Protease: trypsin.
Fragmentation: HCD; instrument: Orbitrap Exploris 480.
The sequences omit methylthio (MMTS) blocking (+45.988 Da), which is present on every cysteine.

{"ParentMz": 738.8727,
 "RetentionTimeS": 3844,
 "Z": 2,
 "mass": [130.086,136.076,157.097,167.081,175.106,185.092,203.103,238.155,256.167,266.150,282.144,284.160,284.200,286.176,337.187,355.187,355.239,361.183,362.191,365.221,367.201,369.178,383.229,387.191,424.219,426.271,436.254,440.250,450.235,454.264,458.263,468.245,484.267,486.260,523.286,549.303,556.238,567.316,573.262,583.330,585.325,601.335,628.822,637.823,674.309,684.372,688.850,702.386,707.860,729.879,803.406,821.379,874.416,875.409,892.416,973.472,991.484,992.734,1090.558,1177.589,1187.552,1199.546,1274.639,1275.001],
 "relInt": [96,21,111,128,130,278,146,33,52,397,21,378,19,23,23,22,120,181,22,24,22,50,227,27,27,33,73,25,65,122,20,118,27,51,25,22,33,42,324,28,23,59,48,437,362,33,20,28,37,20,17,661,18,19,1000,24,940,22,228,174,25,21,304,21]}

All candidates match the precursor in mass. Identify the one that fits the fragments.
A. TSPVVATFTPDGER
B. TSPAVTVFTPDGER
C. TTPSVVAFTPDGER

TTPSVVAFTPDGER, listed as C.

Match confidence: 0.99
Ion assignments: 175.106 (a(2)); 185.092 (b(2)-18); 203.103 (b(2)); 266.150 (internal PSV-18); 282.144 (b(3)-18); 284.160 (internal PSV); 286.176 (internal SVV); 361.183 (y(3)); 369.178 (b(4)-18); 383.229 (internal PSVV); 387.191 (b(4)); 454.264 (internal PSVVA); 458.263 (a(5)); 468.245 (b(5)-18); 486.260 (b(5)); 556.238 (y(5)-17); 567.316 (b(6)-18); 573.262 (y(5)); 585.325 (b(6)); 601.335 (internal PSVVAF); 628.822 (y(12)-18(2+)); 637.823 (y(12)(2+)); 674.309 (y(6)); 821.379 (y(7)); 892.416 (y(8)); 973.472 (y(9)-18); 991.484 (y(9)); 1090.558 (y(10)); 1177.589 (y(11)); 1274.639 (y(12))